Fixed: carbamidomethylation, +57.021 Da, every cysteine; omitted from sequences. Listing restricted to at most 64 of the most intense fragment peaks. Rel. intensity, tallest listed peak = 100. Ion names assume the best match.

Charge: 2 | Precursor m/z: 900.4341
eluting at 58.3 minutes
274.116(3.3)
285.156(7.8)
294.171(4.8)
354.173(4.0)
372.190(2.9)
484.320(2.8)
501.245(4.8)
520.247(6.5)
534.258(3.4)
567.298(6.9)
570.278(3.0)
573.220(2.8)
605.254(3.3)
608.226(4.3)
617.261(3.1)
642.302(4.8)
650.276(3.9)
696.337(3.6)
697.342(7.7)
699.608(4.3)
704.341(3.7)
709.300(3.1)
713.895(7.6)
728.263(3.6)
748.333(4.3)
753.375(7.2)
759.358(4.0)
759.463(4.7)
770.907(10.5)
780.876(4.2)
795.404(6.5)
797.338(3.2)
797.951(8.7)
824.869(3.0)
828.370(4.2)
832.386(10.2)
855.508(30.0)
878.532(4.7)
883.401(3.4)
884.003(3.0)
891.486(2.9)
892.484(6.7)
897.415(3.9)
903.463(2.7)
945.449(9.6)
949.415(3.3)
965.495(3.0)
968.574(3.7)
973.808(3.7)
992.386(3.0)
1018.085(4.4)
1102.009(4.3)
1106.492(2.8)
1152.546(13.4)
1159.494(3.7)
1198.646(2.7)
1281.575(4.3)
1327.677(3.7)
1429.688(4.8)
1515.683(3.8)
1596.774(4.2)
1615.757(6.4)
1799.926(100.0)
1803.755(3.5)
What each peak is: 285.156 b3 | 354.173 b4-H2O | 372.190 b4 | 501.245 b5-H2O | 567.298 y4 | 696.337 y5 | 795.404 y6 | 1152.546 y9 | 1281.575 y10 | 1515.683 y12 | 1596.774 y13-H2O
Possible peptides:
- NAVSFEDELVESWFK [0.90]
Calculated mass: 1798.8414 Da; Intensity explained: 15%; Protein match: Selenocysteine lyase/Cysteine desulfurase (SAMN05444388_11558, A0A1M5V0B9); Location: 480-494; Protein's organism: Flavobacterium johnsoniae; Measured neutral mass: 1798.854 Da

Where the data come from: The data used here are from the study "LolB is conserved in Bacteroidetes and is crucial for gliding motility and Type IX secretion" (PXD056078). Source organism: Flavobacterium johnsoniae. Cleaved with trypsin. Analysis was carried out on timsTOF Pro.